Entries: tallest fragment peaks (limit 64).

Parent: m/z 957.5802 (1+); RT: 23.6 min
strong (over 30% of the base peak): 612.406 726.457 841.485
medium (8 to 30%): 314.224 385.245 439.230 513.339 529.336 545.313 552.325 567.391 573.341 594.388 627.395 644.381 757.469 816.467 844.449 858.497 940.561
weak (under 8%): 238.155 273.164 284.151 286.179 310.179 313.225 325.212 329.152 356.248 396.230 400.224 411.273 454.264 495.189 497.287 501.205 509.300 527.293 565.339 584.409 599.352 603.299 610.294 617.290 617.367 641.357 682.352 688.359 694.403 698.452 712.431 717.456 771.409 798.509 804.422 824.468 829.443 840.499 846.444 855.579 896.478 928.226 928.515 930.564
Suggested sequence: TVIAKVNNV
Estimated confidence: 99%
Calculated mass: 956.5655 Da | Explained intensity: 44% | Cleavages seen: 7 of 8 | From protein: Threonine--tRNA ligase 1, cytoplasmic (TARS1, P26639) | Species: Homo sapiens
Marked peaks:
  313.225 internal IAK
  385.245 b4
  513.339 b5
  573.341 y5
  584.409 a6
  594.388 b6-H2O
  612.406 b6
  644.381 y6
  698.452 a7
  726.457 b7
  757.469 y7
  840.499 b8
  940.561 prec-NH3

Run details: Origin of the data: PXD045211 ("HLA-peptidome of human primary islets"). The sample was sourced from Homo sapiens. Islets lysed by bead beating in IGEPAL buffer; HLA-I complexes immunoprecipitated with W6/32 beads, peptides acid-eluted, 5 kDa filtered, C18 cleaned; nanoElute Aurora C18 60 min gradient on timsTOF SCP, DDA-PASEF. Recorded for this sample: material: pancreatic islets; clinical group: non-diabetic donor; treatment: none (untreated); extract: HLA class I-bound peptides (W6/32 immunoprecipitation). No protease digestion was performed before the peptides were measured. The mass spectrometer was timsTOF SCP.